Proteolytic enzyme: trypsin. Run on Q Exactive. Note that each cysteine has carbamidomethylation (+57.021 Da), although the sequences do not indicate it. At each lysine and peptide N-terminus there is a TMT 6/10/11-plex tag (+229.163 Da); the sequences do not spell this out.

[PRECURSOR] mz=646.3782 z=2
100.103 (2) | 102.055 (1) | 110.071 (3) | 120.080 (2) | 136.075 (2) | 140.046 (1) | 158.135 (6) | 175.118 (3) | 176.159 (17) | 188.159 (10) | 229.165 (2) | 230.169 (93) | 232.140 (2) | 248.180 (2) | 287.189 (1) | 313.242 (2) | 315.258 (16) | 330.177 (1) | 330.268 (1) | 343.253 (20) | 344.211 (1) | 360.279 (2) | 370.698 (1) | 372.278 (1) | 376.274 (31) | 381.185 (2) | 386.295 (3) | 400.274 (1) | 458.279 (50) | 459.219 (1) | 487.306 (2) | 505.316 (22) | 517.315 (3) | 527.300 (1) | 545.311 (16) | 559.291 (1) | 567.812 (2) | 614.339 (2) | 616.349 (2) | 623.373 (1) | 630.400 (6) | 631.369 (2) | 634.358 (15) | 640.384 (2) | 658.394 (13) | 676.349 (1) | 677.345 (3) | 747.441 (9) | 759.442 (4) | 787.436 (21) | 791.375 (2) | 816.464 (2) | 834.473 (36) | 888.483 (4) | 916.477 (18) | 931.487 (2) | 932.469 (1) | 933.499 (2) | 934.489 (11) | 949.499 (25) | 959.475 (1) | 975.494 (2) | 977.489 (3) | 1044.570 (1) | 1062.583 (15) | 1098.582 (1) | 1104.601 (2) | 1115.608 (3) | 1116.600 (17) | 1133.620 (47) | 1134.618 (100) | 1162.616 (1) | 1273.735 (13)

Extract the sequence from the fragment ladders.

From precursor m/z 646.3782 and charge 2+, the neutral mass comes to 1290.742 Da.

y series (read from the C-terminus; start 19.018, water plus a proton):
y1 376.274: +357.256 = K(+229.16)
y2 505.316: +129.042 = E
y3 634.358: +129.042 = E
y4 747.441: +113.083 = L/I
y5 834.473: +87.032 = S
y6 949.499: +115.026 = D
Between the last y ion and the whole peptide (MH+): 342.25 = L/I with the terminal +229.16

Start at 1.007 (a proton) and follow the b series from the N-terminus:
b1 343.253: +342.246 = L/I with the terminal +229.16
b2 458.279: +115.026 = D
b3 545.311: +87.032 = S
b4 658.394: +113.083 = L/I
b5 787.436: +129.042 = E
b6 916.477: +129.041 = E
How far from the last b ion to MH+ minus water? 357.26 = K(+229.16)

The spectrum matches LDSLEEK, whose calculated mass is 1290.744 Da. Telling L from I takes more than these masses.

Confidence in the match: near certain, 99%
Fragment matches: 376.274 y1, 505.316 y2, 634.358 y3, 747.441 y4, 834.473 y5, 949.499 y6, 343.253 b1, 458.279 b2, 545.311 b3, 658.394 b4, 787.436 b5, 916.477 b6, 487.306 y2-H2O, 616.349 y3-H2O, 816.464 y5-H2O, 931.487 y6-H2O, 932.469 y6-NH3, 527.300 b3-H2O, 640.384 b4-H2O, 315.258 a1, 517.315 a3, 630.400 a4, 759.442 a5, 888.483 a6, 102.055 imm. E, 230.169 whole tag